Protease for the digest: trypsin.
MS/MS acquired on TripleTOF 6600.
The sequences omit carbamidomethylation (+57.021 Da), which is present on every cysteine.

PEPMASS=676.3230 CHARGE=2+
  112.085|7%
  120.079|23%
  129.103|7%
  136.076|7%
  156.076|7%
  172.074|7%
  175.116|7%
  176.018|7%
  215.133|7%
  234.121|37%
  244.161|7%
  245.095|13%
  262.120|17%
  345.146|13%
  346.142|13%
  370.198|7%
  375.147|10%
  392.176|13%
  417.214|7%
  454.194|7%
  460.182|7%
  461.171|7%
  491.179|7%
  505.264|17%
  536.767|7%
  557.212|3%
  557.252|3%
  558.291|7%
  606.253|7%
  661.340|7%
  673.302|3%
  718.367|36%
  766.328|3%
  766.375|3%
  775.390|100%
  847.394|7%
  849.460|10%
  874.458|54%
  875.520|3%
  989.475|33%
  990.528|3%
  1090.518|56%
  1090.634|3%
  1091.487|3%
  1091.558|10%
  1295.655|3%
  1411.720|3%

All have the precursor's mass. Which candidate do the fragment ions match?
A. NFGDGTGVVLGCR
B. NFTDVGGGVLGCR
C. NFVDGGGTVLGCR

Selected: B, NFTDVGGGVLGCR. Match counts for b and y ions: 7 for A, 11 for B and 6 for C.

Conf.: 99%
Peaks accounted for: 120.079 (imm F), 175.116 (y1), 234.121 (a2), 245.095 (b2-NH3), 262.120 (b2), 346.142 (b3-NH3), 375.147 (y3-NH3), 392.176 (y3), 460.182 (b4-H2O), 461.171 (b4-NH3), 505.264 (y4), 536.767 (y11-H2O++), 661.340 (y6), 673.302 (b7-H2O), 718.367 (y7), 775.390 (y8), 847.394 (b9), 874.458 (y9), 989.475 (y10), 1090.518 (y11)